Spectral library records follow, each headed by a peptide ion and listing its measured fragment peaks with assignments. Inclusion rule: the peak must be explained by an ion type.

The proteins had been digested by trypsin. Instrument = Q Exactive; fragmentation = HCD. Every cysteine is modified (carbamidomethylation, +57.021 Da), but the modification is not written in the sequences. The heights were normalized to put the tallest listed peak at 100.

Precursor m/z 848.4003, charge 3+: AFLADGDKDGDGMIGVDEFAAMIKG
185.129 , 11 LA internal
187.108 , 20 y2-NH3+
191.118 , 94 a2+
204.134 , 65 y2+
215.103 , 6 VD internal
217.082 , 7 DE-CO internal
217.137 , 13 MI-CO internal
219.113 , 100 b2+
242.186 , 15 IK internal
245.077 , 18 DE internal
245.130 , 8 MI internal
272.125 , 8 GVD internal
274.122 , 12 AAM internal
290.150 , 11 FAA internal
300.156 , 8 LAD internal
317.218 , 18 y3+
332.197 , 38 b3+
385.209 , 6 IGVD internal
392.145 , 11 DEF internal
403.234 , 8 b4+
416.177 , 6 DGDK internal
421.192 , 6 FAAM internal
448.259 , 14 y4+
463.182 , 10 DEFA internal
519.296 , 16 y5+
590.334 , 10 y6+
690.309 , 13 b7+
737.403 , 7 y7+
866.438 , 10 y8+
981.472 , 18 y9+
1137.560 , 23 y11+
1162.502 , 12 b12+
1293.543 , 14 b13+
Chance of being right: 0.99

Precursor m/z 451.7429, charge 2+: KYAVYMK
72.081 , 12 V immonium
84.081 , 100 K-NH3 immonium
101.108 , 5 a1+
104.053 , 9 M immonium
129.102 , 57 y1-H2O+
130.087 , 15 y1-NH3+
136.076 , 17 Y immonium
147.113 , 23 y1+
278.153 , 7 y2+
334.176 , 9 YAV internal
441.217 , 4 y3+
611.324 , 3 y5+
Chance of being right: 0.98